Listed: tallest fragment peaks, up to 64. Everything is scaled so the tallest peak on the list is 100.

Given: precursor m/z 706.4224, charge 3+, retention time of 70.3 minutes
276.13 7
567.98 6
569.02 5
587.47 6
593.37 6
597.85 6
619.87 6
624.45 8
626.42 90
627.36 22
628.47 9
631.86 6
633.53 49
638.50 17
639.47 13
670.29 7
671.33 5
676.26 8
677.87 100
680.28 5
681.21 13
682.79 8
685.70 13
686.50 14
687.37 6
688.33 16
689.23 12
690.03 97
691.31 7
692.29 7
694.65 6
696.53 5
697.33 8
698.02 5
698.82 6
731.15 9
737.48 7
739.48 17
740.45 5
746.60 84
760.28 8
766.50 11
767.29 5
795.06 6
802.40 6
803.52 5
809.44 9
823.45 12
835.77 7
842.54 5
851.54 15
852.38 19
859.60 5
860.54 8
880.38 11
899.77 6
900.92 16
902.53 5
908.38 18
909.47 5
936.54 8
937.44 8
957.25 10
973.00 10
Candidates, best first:
* SLIAEGRPLEAGALLPILQR (99%)
PTMs: none; Molecular formula: C95H165N27O27; Monoisotopic mass: 2116.2368 Da; Error: +4.0 ppm; Intensity explained: 60%; Bonds covered: 11 of 19; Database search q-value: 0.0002; Precursor neutral mass: 2116.245 Da; Residues whose order the peaks leave open: A4-E5, G6-L9, E10-G12, Q19-R20
Annotated peaks: 597.85 = b(12)^2, 626.42 = y(5), 627.36 = y(5)+i, 633.53 = b(13)^2, 638.50 = y(12)-18^2, 677.87 = y(19)^3, 690.03 = b(14)^2, 739.48 = y(6), 740.45 = y(6)+i, 746.60 = b(15)^2, 795.06 = b(16)^2, 802.40 = y(15)^2, 851.54 = b(17)^2, 852.38 = y(7), 902.53 = y(17)^2, 908.38 = b(18)^2, 937.44 = b(9)

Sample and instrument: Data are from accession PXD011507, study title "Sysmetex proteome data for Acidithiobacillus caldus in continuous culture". Origin (species): Acidithiobacillus caldus. Reference proteome of the acidophilic sulfur-oxidising bacterium Acidithiobacillus caldus grown axenically in continuous culture, part of a biomining project studying planktonic and biofilm cells of single and mixed acidophile cultures on chalcopyrite. The sample: strain: DSM 8584; genome: GCF_000175575.2; setting: axenic continuous culture, 38 °C; medium: Mackintosh basal salt medium with 5 mM potassium tetrathionate, pH 2.0. Protease: trypsin. Mass spectrometer LTQ Orbitrap Elite, fragmentation CID. MS2 resolution: low (0.5 m/z tolerance).